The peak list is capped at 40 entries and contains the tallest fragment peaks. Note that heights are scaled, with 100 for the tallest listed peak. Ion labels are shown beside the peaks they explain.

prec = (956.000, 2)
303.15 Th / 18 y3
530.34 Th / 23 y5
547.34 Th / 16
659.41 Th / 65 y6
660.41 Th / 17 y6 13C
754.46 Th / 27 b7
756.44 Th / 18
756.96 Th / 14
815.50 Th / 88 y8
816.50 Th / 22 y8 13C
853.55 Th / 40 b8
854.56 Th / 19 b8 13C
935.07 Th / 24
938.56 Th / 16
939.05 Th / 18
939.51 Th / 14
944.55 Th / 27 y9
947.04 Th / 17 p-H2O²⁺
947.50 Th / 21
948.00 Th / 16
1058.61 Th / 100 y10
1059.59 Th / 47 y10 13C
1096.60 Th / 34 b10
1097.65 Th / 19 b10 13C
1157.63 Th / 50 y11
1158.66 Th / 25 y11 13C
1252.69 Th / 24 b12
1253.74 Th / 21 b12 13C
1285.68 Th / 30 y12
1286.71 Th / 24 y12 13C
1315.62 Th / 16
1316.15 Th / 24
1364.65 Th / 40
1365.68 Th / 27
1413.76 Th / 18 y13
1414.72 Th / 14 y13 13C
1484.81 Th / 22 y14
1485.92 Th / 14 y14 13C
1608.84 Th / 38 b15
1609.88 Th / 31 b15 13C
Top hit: IAEIAQQVNEGVENIGAR - 0.99
Mods: none; Molecular formula: C80H135N25O29; Matched intensity: 77%; Observed mass: 1909.985 Da; Order not fixed by the main ion series: I1-I4, G11-V12, N14-I15, G16-R18

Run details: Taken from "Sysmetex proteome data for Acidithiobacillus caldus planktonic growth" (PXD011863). The sample was sourced from Acidithiobacillus caldus. Recorded for this sample: material: planktonic cells. Proteins were proteolysed with trypsin. Measurements were performed with LTQ Orbitrap Elite as the instrument. MS2 resolution: low (0.5 m/z tolerance).